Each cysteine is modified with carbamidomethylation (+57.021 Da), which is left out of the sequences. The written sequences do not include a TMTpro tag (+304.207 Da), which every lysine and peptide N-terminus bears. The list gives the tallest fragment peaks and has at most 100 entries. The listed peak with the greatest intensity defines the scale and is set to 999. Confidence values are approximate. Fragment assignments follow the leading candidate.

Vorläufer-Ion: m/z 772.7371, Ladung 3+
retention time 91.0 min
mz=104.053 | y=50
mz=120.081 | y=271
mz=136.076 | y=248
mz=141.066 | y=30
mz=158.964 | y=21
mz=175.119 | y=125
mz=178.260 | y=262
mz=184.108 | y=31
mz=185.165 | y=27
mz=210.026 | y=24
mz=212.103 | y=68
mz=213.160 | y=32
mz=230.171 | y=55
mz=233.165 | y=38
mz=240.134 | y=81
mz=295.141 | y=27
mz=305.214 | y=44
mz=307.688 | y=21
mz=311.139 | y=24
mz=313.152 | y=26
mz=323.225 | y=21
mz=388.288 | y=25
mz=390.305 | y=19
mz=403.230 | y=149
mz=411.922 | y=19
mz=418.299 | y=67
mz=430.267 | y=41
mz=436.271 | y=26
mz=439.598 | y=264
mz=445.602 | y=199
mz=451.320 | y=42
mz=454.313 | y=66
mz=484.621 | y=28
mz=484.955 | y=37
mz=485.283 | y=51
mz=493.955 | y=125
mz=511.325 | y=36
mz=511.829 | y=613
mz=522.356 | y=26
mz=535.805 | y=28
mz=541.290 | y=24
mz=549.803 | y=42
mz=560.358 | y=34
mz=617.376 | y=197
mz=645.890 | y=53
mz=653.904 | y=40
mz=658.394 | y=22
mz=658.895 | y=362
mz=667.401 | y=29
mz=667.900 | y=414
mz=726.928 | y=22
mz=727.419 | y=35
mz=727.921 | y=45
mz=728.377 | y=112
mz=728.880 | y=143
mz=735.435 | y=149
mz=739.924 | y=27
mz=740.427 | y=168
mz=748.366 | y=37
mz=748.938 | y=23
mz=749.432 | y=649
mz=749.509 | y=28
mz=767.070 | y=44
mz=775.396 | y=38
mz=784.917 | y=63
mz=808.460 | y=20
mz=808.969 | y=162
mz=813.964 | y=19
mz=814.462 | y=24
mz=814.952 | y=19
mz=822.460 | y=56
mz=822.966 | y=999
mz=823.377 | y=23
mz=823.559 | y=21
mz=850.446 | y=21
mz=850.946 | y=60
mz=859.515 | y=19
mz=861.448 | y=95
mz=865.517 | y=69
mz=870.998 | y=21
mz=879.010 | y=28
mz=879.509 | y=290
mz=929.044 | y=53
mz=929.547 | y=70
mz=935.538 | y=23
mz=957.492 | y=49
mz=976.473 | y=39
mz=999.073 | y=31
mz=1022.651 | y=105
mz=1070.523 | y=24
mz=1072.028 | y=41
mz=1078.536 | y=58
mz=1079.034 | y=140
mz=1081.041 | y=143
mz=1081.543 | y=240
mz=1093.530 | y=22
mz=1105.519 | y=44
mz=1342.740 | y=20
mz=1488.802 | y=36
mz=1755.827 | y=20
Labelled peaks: 403.230 = y3, 728.880 = b9++ isotope, 175.119 = y1, 728.377 = b9++, 861.448 = y7, 784.917 = b10++, 485.283 = b5++, 104.053 = immonium M, 957.492 = b13++, 305.214 = cleaved tag, 767.070 = precursor-NH3+++, 1105.519 = y9, 549.803 = b6++, 430.267 = a1, 976.473 = y8, 748.366 = y6, 541.290 = b6-NH3++, 850.446 = b11++, 307.688 = b2++
ID: H(+15.99)RLQNEIEDLMVDVER, 40%

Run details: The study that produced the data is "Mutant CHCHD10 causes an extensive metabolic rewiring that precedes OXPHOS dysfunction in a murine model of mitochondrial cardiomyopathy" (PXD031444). Sample from Mus musculus. The sample: material: heart. Digested with trypsin. Note that the data were acquired on Orbitrap Fusion Lumos with HCD fragmentation.